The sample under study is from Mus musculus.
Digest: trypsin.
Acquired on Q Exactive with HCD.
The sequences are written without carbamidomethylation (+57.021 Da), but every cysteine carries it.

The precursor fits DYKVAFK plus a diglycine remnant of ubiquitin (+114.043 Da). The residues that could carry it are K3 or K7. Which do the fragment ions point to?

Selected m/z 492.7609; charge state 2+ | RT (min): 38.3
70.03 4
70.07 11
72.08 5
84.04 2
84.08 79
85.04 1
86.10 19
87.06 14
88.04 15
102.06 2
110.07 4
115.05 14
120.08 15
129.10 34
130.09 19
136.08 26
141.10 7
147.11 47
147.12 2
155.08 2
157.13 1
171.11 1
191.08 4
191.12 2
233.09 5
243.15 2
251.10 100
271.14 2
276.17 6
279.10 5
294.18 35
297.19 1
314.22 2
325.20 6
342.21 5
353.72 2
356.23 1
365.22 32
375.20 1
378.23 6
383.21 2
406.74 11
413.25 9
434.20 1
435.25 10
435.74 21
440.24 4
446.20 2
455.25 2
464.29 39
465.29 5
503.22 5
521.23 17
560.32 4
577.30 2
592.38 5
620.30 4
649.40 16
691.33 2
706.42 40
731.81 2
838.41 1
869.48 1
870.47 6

The peptide is DYK[GG]VAFK, with the modification on K3. K3 accounts for y(1)+ at 147.11, y(2)+ at 294.18 and y(4)+ at 464.29, which K7 cannot do.

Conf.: 99%
Annotated peaks:
mz,ion
251.10,a(2)+
84.08,K-NH3 immonium
147.11,y(1)+
706.42,y(5)+
464.29,y(4)+
294.18,y(2)+
129.10,y(1)-H2O+
365.22,y(3)+
136.08,Y immonium
130.09,y(1)-NH3+
521.23,b(3)+
120.08,F immonium
88.04,a(1)+
435.25,y(6)++
413.25,int K[GG]VA
276.17,y(2)-H2O+
72.08,V immonium
279.10,b(2)+
503.22,b(3)-H2O+
342.21,int K[GG]V
560.32,int K[GG]VAF
620.30,b(4)+
353.72,y(5)++
691.33,b(5)+
314.22,int K[GG]V-CO
171.11,int VA
869.48,y(6)+
838.41,b(6)+